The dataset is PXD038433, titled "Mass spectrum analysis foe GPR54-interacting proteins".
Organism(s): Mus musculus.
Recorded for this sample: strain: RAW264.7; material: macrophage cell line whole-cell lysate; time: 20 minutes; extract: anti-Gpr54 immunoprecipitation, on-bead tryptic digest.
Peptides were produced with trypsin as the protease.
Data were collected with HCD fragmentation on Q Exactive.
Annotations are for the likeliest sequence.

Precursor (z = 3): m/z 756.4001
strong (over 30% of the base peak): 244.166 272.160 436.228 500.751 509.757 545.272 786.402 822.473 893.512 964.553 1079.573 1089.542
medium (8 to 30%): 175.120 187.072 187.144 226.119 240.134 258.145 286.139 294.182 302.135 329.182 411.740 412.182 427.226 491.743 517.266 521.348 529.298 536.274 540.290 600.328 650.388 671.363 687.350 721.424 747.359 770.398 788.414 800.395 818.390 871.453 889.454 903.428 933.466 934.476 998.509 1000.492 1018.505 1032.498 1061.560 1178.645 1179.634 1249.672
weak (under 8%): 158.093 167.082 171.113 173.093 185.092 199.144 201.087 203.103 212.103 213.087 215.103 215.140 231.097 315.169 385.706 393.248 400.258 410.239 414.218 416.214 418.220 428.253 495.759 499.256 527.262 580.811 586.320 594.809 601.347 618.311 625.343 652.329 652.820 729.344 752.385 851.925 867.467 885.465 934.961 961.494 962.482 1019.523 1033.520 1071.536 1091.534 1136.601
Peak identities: 294.182 = y2 +FK, 393.248 = y3 +V, 521.348 = y4 +K, 650.388 = y5 +E, 721.424 = y6 +A, 822.473 = y7 +T, 411.740 = y7^2, 893.512 = y8 +A, 964.553 = y9 +A, 1079.573 = y10 +D, 540.290 = y10^2, 1178.645 = y11 +V, 1249.672 = y12 +A, 625.343 = y12^2, 934.476 = y18^2, 998.509 = y19^2 +K, 272.160 = b2 +[Carbamidomethyl]-TL, 400.258 = b3 +K, 586.320 = b5 +GE, 788.414 = b7 +TT, 889.454 = b8 +T, 1018.505 = b9 +E, 509.757 = b9^2, 1089.542 = b10 +A, 545.272 = b10^2, 594.809 = b11^2 +V, 652.329 = b12^2 +D, 1061.560 = y10-18, 580.811 = y11-18^2, 770.398 = b7-18, 385.706 = b7-18^2, 871.453 = b8-18, 436.228 = b8-18^2, 1000.492 = b9-18, 500.751 = b9-18^2, 1071.536 = b10-18, 536.274 = b10-18^2, 800.395 = b16-18^2, 244.166 = a2, 171.113 = internal AV, 173.093 = internal AT, 185.092 = internal TT-18, 187.072 = internal GE, 201.087 = internal EA, 203.103 = internal TT, 213.087 = internal ET-18, 215.103 = internal VD, 231.097 = internal ET, 240.134 = internal EK-18, 258.145 = internal EK, 286.139 = internal AVD, 302.135 = internal TEA, 329.182 = internal AEK, 416.214 = internal KGET, 428.253 = internal LKGE
Ranked matches: {"[Carbamidomethyl]-TLKGETTTEAVDAATAEKVFK": "unlikely", "TLK[Carbamidomethyl]GETTTEAVDAATAEKVFK": "unlikely", "TLKGE[Carbamidomethyl]TTTEAVDAATAEKVFK": "unlikely"}
Observed mass: 2266.178 Da